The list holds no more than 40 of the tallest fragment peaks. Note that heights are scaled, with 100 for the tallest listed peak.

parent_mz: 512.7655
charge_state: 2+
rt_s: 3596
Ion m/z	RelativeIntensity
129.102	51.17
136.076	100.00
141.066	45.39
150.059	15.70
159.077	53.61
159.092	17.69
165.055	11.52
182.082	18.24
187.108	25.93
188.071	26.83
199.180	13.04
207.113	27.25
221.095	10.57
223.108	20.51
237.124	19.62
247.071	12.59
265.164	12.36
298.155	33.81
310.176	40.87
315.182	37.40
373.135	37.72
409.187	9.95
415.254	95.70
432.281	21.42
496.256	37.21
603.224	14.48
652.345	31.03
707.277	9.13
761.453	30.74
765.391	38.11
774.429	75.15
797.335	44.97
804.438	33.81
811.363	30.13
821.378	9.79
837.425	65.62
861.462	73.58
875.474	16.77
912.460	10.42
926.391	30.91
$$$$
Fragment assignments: 136.076 [imm. Y]; 150.059 [y1]; 221.095 [y2]; 223.108 [a2]; 774.429 [y7]; 804.438 [b7]; 861.462 [y8]; 875.474 [b8]
Top hit: YSGLRVQAM [99%]
Mods: none; Calculated monoisotopic mass: 1023.5172 Da; Share of listed intensity explained: 26%; Precursor neutral mass: 1023.516 Da; Order taken from the database: G3-Q7

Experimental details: The biological material was derived from Homo sapiens. Experimental condition: material: primary tumor tissue (colon); clinical group: colorectal signet ring cell carcinoma; extract: HLA class I peptides (W6/32 immunoprecipitation). Protease: none. The mass spectrometer used for acquisition was Orbitrap Ascend.